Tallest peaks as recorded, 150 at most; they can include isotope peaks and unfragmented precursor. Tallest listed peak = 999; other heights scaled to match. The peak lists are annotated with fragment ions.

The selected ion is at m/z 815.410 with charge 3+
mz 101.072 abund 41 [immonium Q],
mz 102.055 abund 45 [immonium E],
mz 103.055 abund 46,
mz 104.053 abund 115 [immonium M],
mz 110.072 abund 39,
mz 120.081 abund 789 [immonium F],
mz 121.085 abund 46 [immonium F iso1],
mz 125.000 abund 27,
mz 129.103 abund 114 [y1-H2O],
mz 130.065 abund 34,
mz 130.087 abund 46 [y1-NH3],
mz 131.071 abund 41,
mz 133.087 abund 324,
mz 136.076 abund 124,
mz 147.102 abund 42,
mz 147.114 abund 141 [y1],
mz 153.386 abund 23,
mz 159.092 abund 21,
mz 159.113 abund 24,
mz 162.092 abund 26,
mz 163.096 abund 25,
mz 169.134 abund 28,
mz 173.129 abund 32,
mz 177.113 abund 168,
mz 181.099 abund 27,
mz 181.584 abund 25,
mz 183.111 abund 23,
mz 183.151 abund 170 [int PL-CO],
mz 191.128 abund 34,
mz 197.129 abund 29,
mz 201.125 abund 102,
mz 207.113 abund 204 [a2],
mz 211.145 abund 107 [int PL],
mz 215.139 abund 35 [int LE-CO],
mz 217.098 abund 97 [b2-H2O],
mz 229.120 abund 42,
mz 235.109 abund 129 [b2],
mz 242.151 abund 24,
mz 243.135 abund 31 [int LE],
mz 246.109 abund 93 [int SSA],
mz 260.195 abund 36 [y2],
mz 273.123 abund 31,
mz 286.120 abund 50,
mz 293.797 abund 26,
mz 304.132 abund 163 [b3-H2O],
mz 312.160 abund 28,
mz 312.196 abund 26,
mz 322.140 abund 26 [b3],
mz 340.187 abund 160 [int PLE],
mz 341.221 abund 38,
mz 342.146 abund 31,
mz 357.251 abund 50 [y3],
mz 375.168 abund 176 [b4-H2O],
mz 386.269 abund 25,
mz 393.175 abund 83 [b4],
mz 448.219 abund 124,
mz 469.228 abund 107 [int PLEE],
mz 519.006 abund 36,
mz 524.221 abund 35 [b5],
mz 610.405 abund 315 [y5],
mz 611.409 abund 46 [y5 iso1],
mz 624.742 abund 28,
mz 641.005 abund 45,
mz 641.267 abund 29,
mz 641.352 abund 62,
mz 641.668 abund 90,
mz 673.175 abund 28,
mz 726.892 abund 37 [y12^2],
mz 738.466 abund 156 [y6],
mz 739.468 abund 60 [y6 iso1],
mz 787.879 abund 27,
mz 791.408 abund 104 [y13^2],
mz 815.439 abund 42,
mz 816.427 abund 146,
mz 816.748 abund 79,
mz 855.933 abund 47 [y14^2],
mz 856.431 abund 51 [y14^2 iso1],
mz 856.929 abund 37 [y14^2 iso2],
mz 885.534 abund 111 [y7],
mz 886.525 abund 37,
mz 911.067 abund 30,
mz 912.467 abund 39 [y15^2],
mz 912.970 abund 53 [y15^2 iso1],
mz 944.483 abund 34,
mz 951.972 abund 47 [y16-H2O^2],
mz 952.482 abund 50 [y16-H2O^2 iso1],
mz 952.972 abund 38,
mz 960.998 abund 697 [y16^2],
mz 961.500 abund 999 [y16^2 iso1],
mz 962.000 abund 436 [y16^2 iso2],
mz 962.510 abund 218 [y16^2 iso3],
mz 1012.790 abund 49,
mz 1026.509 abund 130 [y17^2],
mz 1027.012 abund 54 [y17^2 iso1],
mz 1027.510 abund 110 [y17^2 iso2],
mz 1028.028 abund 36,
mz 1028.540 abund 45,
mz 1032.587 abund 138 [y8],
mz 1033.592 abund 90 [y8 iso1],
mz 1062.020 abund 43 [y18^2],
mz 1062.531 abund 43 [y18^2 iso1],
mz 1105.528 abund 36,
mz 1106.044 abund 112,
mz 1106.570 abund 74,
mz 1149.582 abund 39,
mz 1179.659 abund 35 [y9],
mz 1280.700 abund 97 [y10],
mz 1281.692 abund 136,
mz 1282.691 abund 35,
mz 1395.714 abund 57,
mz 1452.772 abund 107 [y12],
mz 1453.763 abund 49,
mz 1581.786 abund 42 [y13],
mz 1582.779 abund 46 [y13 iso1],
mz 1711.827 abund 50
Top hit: FSSAMPLEEGDTFFFQPRPLK (prob. 99%)
PTMs: none; Theoretical neutral mass: 2443.1882 Da; Source protein: Splicing factor 3B subunit 3 (SF3B3, Q15393); Residues: 373-393; Observed mass: 2443.208 Da

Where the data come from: The origin of the sample is Homo sapiens. Sample details: method: Q Exactive, LC-MS/MS. Fragmentation: HCD.